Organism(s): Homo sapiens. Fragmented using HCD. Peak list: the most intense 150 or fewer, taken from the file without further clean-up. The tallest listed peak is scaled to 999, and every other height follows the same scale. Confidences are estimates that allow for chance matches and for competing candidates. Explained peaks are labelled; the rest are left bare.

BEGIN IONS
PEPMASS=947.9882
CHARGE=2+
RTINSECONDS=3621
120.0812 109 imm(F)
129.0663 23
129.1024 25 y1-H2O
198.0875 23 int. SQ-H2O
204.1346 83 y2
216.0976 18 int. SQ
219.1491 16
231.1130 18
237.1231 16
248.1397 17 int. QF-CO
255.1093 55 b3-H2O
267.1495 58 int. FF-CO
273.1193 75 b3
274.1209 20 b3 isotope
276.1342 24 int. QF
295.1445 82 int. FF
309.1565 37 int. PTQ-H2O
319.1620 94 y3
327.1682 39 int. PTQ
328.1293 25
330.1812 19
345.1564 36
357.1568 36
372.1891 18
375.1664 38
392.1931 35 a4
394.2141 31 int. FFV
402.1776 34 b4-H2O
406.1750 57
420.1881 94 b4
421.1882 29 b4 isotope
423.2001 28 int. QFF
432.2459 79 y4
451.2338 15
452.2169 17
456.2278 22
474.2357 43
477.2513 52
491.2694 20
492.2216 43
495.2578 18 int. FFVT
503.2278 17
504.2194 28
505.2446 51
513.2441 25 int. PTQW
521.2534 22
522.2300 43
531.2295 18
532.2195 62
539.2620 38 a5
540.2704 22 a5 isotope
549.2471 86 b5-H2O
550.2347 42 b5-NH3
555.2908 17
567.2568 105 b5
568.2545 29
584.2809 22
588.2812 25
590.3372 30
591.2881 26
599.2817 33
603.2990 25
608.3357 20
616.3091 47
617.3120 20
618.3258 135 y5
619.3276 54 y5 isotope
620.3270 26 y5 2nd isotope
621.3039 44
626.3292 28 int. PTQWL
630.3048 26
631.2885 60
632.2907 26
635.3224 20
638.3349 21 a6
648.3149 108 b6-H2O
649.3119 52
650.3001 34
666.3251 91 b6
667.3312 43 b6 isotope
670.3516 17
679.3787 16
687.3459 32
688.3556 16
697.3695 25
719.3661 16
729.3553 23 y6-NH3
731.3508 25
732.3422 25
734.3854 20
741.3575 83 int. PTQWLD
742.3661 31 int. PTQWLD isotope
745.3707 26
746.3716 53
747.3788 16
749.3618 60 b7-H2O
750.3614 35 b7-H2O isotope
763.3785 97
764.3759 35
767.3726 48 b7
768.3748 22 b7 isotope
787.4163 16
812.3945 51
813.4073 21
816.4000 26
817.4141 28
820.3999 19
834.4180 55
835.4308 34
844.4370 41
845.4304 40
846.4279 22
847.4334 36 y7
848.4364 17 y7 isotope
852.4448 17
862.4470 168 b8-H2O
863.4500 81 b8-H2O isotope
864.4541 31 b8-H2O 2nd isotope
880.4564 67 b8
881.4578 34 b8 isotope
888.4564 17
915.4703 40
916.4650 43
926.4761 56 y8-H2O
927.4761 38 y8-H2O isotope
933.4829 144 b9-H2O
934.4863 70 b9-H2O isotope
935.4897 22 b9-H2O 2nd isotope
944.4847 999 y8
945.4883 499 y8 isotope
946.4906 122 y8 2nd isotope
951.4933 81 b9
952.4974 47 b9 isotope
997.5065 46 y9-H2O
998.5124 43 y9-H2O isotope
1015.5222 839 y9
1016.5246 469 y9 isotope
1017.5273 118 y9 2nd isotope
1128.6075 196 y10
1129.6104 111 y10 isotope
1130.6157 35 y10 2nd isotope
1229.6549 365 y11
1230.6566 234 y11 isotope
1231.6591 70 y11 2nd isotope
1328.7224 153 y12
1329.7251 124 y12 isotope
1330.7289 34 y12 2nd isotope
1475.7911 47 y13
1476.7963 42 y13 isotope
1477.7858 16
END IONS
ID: GSQFFVTLAPTQWLDGK (confidence 99%)
Modified residues: none | Precursor error: -0.3 ppm | Intensity explained: 78% | Backbone bonds with an ion: 12 of 16 | Protein match: Peptidyl-prolyl cis-trans isomerase-like 1 (PPIL1, Q9Y3C6) | Protein positions: 109-125 | Residues the ladder does not order: G1-Q3, T11-Q12, G16-K17